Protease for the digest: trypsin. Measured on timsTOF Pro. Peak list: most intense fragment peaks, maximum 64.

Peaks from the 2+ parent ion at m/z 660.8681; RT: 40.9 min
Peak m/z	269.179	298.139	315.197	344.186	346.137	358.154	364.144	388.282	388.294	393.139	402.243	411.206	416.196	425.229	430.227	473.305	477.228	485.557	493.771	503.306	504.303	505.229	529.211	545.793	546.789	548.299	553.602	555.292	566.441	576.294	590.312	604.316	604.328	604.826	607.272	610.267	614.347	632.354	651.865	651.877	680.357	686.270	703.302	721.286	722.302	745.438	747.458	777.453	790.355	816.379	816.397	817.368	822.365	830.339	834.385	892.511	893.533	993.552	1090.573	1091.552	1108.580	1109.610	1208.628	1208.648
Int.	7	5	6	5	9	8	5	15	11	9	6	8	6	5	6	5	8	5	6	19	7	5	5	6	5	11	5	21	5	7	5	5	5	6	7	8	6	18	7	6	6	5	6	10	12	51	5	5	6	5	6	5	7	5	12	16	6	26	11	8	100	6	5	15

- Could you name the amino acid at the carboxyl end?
  Lysine, K.

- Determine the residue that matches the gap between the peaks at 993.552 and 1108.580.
  A difference of 115.028 is observed; it matches aspartate (D), residue mass 115.027.

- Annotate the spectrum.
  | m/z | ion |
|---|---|
| 388.294 | y(3) |
| 503.306 | y(4) |
| 632.354 | y(5) |
| 745.438 | y(6) |
| 892.511 | y(7) |
| 993.552 | y(8) |
| 1108.580 | y(9) |
| 604.328 | y(10)++ |
| 576.294 | b(5) |
| 614.347 | y(5)-H2O |
| 1090.573 | y(9)-H2O |
| 1091.552 | y(9)-NH3 |
| 545.793 | y(9)-H2O++ |
| 548.299 | a(5) |
| 651.865 | precursor-H2O++ |
| 477.228 | int DTFL |
| 604.826 | y(10)++ iso1 |

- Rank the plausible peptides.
  LVDTFLEDIKK
ID confidence: 0.99

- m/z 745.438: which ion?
  m/z 745.438: y(6), the last 6 residues (LEDIKK), charge 1+.

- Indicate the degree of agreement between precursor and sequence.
  Compared with the calculated m/z (660.8741), the error amounts to -9.1 ppm.